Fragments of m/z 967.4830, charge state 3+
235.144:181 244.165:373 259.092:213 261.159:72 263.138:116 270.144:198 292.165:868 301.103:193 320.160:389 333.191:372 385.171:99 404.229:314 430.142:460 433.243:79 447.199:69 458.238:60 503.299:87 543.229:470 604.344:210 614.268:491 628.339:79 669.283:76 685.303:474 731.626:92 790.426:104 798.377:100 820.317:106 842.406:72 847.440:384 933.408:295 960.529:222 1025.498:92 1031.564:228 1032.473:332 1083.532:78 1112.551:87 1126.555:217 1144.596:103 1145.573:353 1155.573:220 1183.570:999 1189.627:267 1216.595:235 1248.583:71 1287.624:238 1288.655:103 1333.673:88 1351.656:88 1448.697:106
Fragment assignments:
333.191,y2 +WK
404.229,y3 +A
503.299,y4 +V
604.344,y5 +T
790.426,y6 +W
847.440,y7 +G
960.529,y8 +L
1031.564,y9 +A
1189.627,y11 +GT
1333.673,y13 +GS
1448.697,y14 +D
1155.573,y22²⁺
320.160,b2 +(+57.02)-YV
433.243,b3 +L
1025.498,b8
1112.551,b9 +S
1183.570,b10 +A
1351.656,b12 +PA
292.165,a2
270.144,internal PAT
385.171,internal PATD
458.238,internal LGWT
Top candidate: (+57.02)-YVLTGRYDSAPATDGSGTALGWTVAWK, 70% / something else, 30%
Measured neutral mass: 2899.427 Da

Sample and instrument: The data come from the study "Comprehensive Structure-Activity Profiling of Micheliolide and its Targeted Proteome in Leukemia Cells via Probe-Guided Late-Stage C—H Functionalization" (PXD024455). Sample organism: Homo sapiens. Recorded for this sample: strain: M9-ENL1; material: cell lysate; extract: neutravidin pull-down with biotinylated micheliolide probe. For digestion, trypsin was used. Data were collected with HCD fragmentation on Q Exactive Plus.